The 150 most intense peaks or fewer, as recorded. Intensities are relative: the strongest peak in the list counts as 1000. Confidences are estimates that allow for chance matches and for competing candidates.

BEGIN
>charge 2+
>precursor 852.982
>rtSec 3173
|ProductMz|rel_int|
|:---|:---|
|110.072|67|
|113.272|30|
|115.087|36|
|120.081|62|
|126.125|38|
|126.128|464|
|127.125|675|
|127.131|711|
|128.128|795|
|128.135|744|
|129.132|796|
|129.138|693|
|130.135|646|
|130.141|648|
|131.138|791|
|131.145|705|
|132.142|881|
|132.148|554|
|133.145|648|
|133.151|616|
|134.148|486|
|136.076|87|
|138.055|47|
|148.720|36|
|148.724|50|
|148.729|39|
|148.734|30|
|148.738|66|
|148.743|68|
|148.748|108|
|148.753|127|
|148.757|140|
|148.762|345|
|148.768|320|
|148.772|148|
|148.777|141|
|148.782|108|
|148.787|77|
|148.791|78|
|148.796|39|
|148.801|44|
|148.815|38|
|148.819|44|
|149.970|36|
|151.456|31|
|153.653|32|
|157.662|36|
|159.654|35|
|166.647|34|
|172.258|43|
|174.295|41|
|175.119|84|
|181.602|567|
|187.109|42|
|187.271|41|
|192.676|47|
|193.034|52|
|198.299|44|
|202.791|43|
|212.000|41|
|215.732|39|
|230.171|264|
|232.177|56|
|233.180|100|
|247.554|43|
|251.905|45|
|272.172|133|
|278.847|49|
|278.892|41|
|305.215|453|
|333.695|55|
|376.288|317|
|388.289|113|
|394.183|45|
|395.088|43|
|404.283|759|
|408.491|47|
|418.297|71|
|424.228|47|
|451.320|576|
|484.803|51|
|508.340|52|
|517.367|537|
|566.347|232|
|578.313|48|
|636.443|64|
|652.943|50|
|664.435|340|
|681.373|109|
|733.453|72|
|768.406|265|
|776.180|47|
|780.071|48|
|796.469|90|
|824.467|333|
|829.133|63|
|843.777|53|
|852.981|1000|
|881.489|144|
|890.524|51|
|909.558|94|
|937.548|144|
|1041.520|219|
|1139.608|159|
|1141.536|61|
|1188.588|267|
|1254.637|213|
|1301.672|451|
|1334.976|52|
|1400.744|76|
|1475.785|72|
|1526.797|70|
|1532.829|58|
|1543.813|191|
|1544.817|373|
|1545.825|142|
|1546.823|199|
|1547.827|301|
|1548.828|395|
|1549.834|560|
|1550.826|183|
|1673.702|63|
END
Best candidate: (tmtpro)-VLFC(cam)LSDDK(tmtpro)
Est. probability: 99%
PTMs: a TMTpro tag on the N-terminus, carbamidomethylation on C4 and a TMTpro tag on K9
Calculated mass: 1703.9413 Da
Protein's organism: Mus musculus
Neutral mass: 1703.949 Da
Termini: one end was not made by the enzyme
Fragment ions: y1 (451.320), y2 (566.347), y3 (681.373), y4 (768.406), y5 (881.489), y6 (1041.520), y7 (1188.588), y8 (1301.672), b1 (404.283), b2 (517.367), b3 (664.435), b4 (824.467), b5 (937.548), b7 (1139.608), b8 (1254.637), a1 (376.288), a3 (636.443), a4 (796.469), a5 (909.558), prec^2+ (852.981), imm(F) (120.081), tag ion (305.215), reporter (126.125), reporter (126.128), reporter (127.125), reporter (127.131), reporter (128.128), reporter (128.135), reporter (129.132), reporter (129.138), reporter (130.135), reporter (130.141), reporter (131.138), reporter (131.145), reporter (132.142), reporter (132.148), reporter (133.145), reporter (133.151), reporter (134.148)

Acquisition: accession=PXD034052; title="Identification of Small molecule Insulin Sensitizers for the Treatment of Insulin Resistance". Species of origin: Mus musculus. Sample conditions: multiplex: pooled TMTpro-16plex channels of mixed experimental conditions. The digestion used trypsin. The mass spectrometer used was Orbitrap Eclipse, with HCD as the fragmentation method.